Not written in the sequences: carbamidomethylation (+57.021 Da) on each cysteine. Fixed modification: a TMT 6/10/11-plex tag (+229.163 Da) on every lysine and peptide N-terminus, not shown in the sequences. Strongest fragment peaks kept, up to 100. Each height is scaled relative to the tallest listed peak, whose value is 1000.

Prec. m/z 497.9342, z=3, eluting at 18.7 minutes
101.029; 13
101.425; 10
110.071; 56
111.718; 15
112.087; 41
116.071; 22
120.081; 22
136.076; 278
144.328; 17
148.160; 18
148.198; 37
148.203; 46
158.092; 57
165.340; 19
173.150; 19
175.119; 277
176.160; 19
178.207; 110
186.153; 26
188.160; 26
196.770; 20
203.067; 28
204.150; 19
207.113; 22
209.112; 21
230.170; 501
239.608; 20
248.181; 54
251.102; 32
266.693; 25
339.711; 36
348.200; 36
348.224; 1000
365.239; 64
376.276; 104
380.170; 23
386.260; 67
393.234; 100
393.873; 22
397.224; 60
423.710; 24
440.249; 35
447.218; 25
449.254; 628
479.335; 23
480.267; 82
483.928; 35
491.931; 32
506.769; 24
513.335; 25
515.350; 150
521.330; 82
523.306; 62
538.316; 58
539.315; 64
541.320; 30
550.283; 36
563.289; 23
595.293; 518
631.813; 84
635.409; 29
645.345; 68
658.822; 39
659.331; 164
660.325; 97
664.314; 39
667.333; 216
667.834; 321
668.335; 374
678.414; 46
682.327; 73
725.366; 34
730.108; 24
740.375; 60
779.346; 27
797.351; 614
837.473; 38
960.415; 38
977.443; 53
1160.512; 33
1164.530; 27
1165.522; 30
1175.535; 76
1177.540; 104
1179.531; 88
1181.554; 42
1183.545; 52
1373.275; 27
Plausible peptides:
#1 YSDSDYKR, 0.99
Modified residues: only the fixed ones
Molecular formula: C60[13C]8H104N14[15N]2O21
Share of listed intensity explained: 59%
Species: Felis catus
Observed mass: 1490.781 Da
Peak assignments:
112.087 immonium R-NH3
136.076 immonium Y
158.092 y1-NH3
175.119 y1
203.067 int. SD
230.170 intact tag
266.693 y2^2
339.711 y3-NH3^2
348.224 y3^2
365.239 a1
393.234 b1
397.224 y4-NH3^2
440.249 y5-H2O^2
449.254 y5^2
480.267 b2
491.931 prec-H2O^3
506.769 y6^2
515.350 y2-NH3
521.330 int. YK
550.283 y7^2
595.293 b3
664.314 b4-H2O
678.414 y3-NH3
682.327 b4
779.346 b5-H2O
797.351 b5
960.415 b6

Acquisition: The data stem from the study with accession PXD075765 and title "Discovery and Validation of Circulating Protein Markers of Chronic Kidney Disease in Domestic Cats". Organism(s): Felis catus. The digest was prepared with trypsin. Mass spectrometer used: Orbitrap Fusion Lumos.